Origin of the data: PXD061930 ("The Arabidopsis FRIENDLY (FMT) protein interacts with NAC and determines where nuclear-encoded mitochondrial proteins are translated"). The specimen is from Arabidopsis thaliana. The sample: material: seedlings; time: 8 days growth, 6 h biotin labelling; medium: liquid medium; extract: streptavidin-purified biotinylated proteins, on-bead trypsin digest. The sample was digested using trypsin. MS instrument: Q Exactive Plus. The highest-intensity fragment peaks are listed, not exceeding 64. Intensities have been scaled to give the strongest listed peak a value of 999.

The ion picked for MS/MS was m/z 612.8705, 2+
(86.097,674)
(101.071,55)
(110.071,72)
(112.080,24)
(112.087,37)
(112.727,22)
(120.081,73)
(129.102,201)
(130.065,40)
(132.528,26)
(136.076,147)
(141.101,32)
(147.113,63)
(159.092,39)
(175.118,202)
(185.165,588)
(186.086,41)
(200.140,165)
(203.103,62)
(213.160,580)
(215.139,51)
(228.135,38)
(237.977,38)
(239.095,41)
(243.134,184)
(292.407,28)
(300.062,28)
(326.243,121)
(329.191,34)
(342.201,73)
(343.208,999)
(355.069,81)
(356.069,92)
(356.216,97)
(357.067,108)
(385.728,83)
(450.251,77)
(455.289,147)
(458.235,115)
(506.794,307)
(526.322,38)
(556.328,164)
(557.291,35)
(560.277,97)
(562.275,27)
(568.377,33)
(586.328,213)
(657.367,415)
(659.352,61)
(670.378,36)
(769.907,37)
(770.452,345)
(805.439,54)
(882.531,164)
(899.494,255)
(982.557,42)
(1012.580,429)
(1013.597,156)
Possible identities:
* IVLELAKDPAR (secure, 99%)
PTMs: none
Formula: C55H97N15O16
Calculated monoisotopic mass: 1223.7238 Da
Error: +2.2 ppm
Cleavages seen: 9 of 10
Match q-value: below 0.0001
Measured neutral mass: 1223.726 Da
Order not fixed by the main ion series: P9-A10
Fragment annotation:
mz,ion
343.208,y3
86.097,imm(L/I)
185.165,a2
213.160,b2
1012.580,y9
657.367,y6
770.452,y7
506.794,y9²⁺
899.494,y8
586.328,y5
175.118,y1
243.134,internal LE
200.140,internal AK
882.531,b8
556.328,y10²⁺
455.289,b4
326.243,b3
458.235,y4
356.216,internal LEL
385.728,y7²⁺
450.251,y8²⁺
342.201,internal VLE
215.139,internal LE-CO
112.087,imm(R-NH3)
329.191,y6²⁺
568.377,b5